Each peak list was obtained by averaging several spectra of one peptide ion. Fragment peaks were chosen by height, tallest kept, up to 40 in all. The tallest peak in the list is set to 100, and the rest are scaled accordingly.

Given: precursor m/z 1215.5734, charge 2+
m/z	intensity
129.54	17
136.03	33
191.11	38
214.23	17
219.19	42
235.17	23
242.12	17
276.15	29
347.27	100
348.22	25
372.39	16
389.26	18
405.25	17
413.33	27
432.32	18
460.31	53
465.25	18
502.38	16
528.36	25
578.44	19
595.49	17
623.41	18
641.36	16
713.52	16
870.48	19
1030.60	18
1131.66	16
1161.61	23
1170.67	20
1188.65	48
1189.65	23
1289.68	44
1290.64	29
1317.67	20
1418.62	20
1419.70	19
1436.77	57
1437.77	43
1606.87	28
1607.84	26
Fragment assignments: 347.27: b3, 1436.77: y14, 460.31: b4, 1188.65: y12, 1289.68: y13, 1437.77: y14 M+1, 219.19: y2 or b2, 191.11: a2, 136.03: Imm-Y, 276.15: y3, 1290.64: y13 M+1, 1606.87: y16, 413.33: y4, 1607.84: y16 M+1, 528.36: y5, 1189.65: y12 M+1, 1170.67: y12-H2O, 870.48: y9, 623.41: b5, 432.32: a4, 1030.60: y10, 641.36: y6, 1131.66: y11
Peptide candidates: {"AFQLYNSGIFTGTC(cam)GTALDHGVT": "99%"}
Chemical formula: C107H160N28O35S
Calculated monoisotopic mass: 2429.1322 Da
Intensity explained: 71%
Backbone bonds with an ion: 14 of 22

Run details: This sample is of Zea mays origin. Fragmented by HCD. Fragment tolerance: 0.5 m/z.